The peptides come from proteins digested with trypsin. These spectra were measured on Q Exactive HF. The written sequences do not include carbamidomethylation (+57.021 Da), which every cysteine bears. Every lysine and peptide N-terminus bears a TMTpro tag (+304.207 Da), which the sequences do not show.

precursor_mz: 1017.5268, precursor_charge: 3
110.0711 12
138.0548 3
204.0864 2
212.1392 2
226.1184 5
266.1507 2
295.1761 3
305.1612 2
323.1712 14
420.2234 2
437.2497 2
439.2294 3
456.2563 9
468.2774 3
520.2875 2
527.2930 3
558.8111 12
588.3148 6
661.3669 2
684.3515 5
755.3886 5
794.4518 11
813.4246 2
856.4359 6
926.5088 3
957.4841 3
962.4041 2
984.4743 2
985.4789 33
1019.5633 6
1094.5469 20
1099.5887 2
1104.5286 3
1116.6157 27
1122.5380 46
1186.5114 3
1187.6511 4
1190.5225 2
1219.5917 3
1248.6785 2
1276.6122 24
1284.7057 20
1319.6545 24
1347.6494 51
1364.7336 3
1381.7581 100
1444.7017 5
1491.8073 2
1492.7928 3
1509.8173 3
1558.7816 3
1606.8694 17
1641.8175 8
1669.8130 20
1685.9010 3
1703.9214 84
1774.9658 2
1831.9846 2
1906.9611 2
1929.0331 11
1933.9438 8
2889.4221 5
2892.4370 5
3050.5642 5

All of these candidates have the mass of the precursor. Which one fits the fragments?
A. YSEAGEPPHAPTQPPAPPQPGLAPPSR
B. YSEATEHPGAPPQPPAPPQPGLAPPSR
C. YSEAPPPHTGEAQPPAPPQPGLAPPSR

The peptide is YSEATEHPGAPPQPPAPPQPGLAPPSR (B). Looking at matched b and y ions, we get 14 for A, 26 for B and 14 for C.

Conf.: very strong, 99%
Annotation:
  110.07 immonium H
  226.12 internal-PQ
  266.15 internal-APP
  323.17 internal-PPQ
  420.22 internal-PPQP
  439.23 y4-NH3+
  456.26 y4+
  468.28 b1+
  527.29 y5+
  558.81 y11++
  588.31 internal-PPQPPA
  684.35 b3+
  755.39 b4+
  794.45 y8+
  856.44 b5+
  957.48 a6+
  985.48 b6+
  1019.56 y10+
  1094.55 a7+
  1099.59 y11-NH3+
  1104.53 b7-H2O+
  1116.62 y11+
  1122.54 b7+
  1187.65 y12+
  1219.59 b8+
  1276.61 b9+
  1284.71 y13+
  1319.65 a10+
  1347.65 b10+
  1364.73 y14-NH3+
  1381.76 y14+
  1444.70 b11+
  1491.81 y15-H2O+
  1492.79 y15-NH3+
  1509.82 y15+
  1606.87 y16+
  1641.82 a13+
  1669.81 b13+
  1685.90 y17-H2O+
  1703.92 y17+
  1774.97 y18+
  1831.98 y19+
  1929.03 y20+
  3050.56 precursor+